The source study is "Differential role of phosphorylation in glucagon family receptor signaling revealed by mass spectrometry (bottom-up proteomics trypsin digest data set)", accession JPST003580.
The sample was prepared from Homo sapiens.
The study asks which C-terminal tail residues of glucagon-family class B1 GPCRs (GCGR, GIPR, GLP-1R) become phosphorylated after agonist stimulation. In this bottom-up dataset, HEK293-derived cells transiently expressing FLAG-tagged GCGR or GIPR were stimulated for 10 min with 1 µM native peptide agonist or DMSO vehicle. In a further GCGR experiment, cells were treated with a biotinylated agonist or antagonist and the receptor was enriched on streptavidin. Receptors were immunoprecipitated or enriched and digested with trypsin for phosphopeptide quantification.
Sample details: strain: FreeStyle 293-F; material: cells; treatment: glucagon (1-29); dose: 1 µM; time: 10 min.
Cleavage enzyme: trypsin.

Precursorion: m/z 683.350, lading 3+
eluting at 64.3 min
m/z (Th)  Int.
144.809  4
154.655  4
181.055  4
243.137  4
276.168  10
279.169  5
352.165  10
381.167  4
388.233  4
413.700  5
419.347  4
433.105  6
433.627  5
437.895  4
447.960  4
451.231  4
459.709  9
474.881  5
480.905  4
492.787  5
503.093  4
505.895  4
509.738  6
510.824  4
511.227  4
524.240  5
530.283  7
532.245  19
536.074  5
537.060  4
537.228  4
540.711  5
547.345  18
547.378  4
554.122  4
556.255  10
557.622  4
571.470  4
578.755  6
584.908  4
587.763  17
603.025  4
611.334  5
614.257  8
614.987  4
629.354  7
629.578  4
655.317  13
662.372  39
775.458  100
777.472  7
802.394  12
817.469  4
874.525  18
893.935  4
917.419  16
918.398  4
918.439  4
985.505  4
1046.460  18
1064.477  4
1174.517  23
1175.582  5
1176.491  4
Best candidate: [Carbamidomethyl]-FVDHVFDEQVIDSLTVK, weak; alternatively FVDH[Carbamidomethyl]VFDEQVIDSLTVK, very weak
The site of the modification is ambiguous.
Annotation (first sequence):
276.17: a2
352.17: int. VDH
388.23: y7(2+)
451.23: int. VDHV
492.79: y9-H2O(2+)
547.35: y5
556.26: b4
578.76: b9-H2O(2+)
587.76: b9(2+)
655.32: b5
662.37: y6
775.46: y7
802.39: b6
874.53: y8
917.42: b7
1046.46: b8
1174.52: b9